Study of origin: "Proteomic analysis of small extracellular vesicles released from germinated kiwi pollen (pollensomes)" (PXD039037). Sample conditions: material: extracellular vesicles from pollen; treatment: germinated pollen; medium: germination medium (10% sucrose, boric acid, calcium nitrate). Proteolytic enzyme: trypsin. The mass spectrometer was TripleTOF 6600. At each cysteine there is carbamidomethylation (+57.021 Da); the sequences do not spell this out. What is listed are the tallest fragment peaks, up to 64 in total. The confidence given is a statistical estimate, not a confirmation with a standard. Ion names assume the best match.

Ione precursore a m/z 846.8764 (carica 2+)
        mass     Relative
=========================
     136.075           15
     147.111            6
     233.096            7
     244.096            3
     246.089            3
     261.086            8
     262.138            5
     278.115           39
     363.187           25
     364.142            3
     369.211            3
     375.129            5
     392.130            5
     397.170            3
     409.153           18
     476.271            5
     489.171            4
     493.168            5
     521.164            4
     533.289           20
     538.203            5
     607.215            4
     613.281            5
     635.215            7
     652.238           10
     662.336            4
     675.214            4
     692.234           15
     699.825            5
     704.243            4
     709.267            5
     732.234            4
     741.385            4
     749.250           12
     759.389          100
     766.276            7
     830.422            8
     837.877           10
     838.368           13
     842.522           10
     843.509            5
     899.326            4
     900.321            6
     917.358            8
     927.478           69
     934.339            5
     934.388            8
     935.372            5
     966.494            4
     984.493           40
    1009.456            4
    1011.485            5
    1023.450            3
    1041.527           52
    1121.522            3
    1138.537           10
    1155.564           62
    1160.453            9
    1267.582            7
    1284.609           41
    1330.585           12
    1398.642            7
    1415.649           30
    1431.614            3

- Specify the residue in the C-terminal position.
  K, that is, lysine.

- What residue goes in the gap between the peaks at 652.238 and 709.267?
  Peak-to-peak difference 57.029; matches glycine (G), residue mass 57.021.

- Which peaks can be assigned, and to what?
  immonium Y (136.075), y1 (147.111), int NM (246.089), b2-17 (261.086), y2 (262.138), b2 (278.115), y3 (363.187), b3-17 (392.130), b3 (409.153), y4 (476.271), b4-17 (521.164), y5 (533.289), b4 (538.203), int PEGITD (613.281), b5-17 (635.215), b5 (652.238), y6 (662.336), b6-17 (692.234), y14-17(2+) (699.825), b6 (709.267), y7-18 (741.385), b7-17 (749.250), y7 (759.389), b7 (766.276), y8 (830.422), precursor-18(2+) (837.877), precursor-17(2+) (838.368), b9-17 (917.358), y9 (927.478), b9 (934.388), y10-18 (966.494), y10 (984.493), y11 (1041.527), y12-17 (1138.537), y12 (1155.564), b11 (1160.453), y13-17 (1267.582), y13 (1284.609), b13 (1330.585), y14-17 (1398.642), y14 (1415.649), b14 (1431.614)

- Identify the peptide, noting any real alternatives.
  YNMENGGPAPEGITDK
Estimated probability: 99%

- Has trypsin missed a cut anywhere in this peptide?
  None were missed.